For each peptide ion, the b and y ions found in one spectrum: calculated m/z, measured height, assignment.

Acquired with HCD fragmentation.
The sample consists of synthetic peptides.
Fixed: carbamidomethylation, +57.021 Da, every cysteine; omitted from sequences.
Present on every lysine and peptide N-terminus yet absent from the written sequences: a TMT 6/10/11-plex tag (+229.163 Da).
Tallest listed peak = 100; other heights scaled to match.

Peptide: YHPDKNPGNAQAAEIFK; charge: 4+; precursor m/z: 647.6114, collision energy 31
(376.276, 46)(y1) (494.602, 23)(b9+++)
(518.281, 23)(b10+++) (523.344, 100)(y2)
(530.292, 15)(b2) (560.967, 69)(b11+++)
(584.646, 77)(b12+++) (607.340, 23)(b6++)
(608.325, 38)(b13+++) (636.428, 31)(y3)
(651.339, 54)(b14+++) (741.399, 15)(b9++)
(765.471, 31)(y4) (776.917, 23)(b10++)
(836.508, 23)(y5) (840.947, 23)(b11++)
(876.465, 15)(b12++) (907.545, 15)(y6)
(911.984, 15)(b13++) (976.505, 46)(b14++)

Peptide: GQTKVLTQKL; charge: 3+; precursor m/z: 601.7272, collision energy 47
(132.102, 4)(y1) (287.192, 74)(b1)
(415.250, 85)(b2) (437.282, 100)(b4++)
(486.816, 71)(b5++) (489.360, 63)(y2)
(516.298, 54)(b3) (543.358, 55)(b6++)
(593.882, 21)(b7++) (617.418, 38)(y3)
(657.911, 17)(b8++) (694.966, 7)(y8++)
(718.466, 86)(y4) (831.550, 50)(y5)
(873.556, 23)(b4) (930.619, 30)(y6)
(972.624, 17)(b5) (1085.708, 10)(b6)
(1186.756, 4)(b7) (1314.815, 4)(b8)

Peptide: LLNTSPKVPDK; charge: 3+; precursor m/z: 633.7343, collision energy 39
(343.254, 68)(b1) (376.276, 85)(y1)
(456.338, 33)(b2) (491.303, 9)(y2)
(522.845, 2)(y5++) (570.381, 35)(b3)
(571.371, 23)(y6++) (588.355, 100)(y3)
(606.889, 23)(b7++) (614.887, 6)(y7++)
(656.424, 7)(b8++) (665.411, 3)(y8++)
(671.429, 22)(b4) (687.424, 17)(y4)
(722.432, 5)(y9++) (758.461, 25)(b5)
(762.464, 6)(b10++) (778.974, 5)(y10++)
(855.514, 3)(b6) (1044.682, 2)(y5)
(1141.734, 6)(y6) (1212.772, 2)(b7)
(1228.767, 1)(y7)

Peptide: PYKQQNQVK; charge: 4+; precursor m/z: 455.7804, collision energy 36
(376.276, 100)(y1) (424.276, 48)(b3++)
(475.344, 39)(y2) (488.305, 35)(b4++)
(552.334, 18)(b5++) (603.403, 13)(y3)
(609.356, 15)(b6++) (673.385, 5)(b7++)
(717.446, 11)(y4)

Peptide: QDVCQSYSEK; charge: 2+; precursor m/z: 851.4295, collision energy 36
(358.229, 38)(b1) (376.276, 43)(y1)
(473.256, 100)(b2) (505.318, 18)(y2)
(572.324, 30)(b3) (592.350, 36)(y3)
(732.355, 21)(b4) (755.414, 20)(y4)
(860.413, 25)(b5) (947.445, 21)(b6)
(970.504, 19)(y6) (1110.509, 15)(b7)
(1130.535, 38)(y7) (1197.541, 10)(b8)
(1229.603, 34)(y8) (1326.583, 18)(b9)
(1344.630, 34)(y9)

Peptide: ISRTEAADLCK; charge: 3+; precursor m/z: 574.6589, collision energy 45
(268.657, 3)(y2++) (293.697, 12)(b3++)
(325.199, 2)(y3++) (343.254, 23)(b1)
(344.221, 3)(b4++) (376.276, 56)(y1)
(408.742, 19)(b5++) (430.286, 14)(b2)
(444.261, 7)(b6++) (479.780, 7)(b7++)
(536.306, 61)(y2) (537.293, 100)(b8++)
(586.387, 3)(b3) (593.835, 5)(b9++)
(649.390, 40)(y3) (673.850, 2)(b10++)
(690.361, 3)(y10++) (764.417, 12)(y4)
(816.478, 6)(b5) (835.455, 9)(y5)
(887.515, 2)(b6) (906.492, 7)(y6)
(958.552, 3)(b7) (1035.534, 2)(y7)
(1073.579, 18)(b8) (1136.582, 2)(y8)
(1186.663, 1)(b9)

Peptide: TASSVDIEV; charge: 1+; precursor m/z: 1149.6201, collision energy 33
(331.218, 15)(b1) (402.255, 15)(b2)
(489.287, 14)(b3) (576.319, 32)(b4)
(675.387, 19)(b5) (790.414, 100)(b6)
(903.498, 26)(b7) (1032.541, 21)(b8)

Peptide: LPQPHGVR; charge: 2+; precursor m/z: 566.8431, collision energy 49
(175.119, 63)(y1) (274.187, 7)(y2)
(331.209, 25)(y3) (343.254, 100)(b1)
(401.742, 8)(b5++) (430.253, 7)(b6++)
(440.307, 12)(b2) (468.268, 9)(y4)
(565.320, 50)(y5) (568.366, 85)(b3)
(693.379, 5)(y6) (790.432, 53)(y7)
(802.477, 4)(b5)

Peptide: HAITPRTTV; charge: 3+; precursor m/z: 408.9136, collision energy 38
(110.071, 2)(imm. H) (118.086, 3)(y1)
(184.118, 21)(b1++) (219.134, 2)(y2)
(219.637, 8)(b2++) (287.171, 3)(y5++)
(326.703, 1)(b4++) (367.229, 100)(b1)
(438.266, 88)(b2) (453.280, 2)(b6++)
(476.283, 5)(y4) (551.350, 9)(b3)
(573.336, 57)(y5) (652.398, 2)(b4)
(674.383, 25)(y6) (787.467, 4)(y7)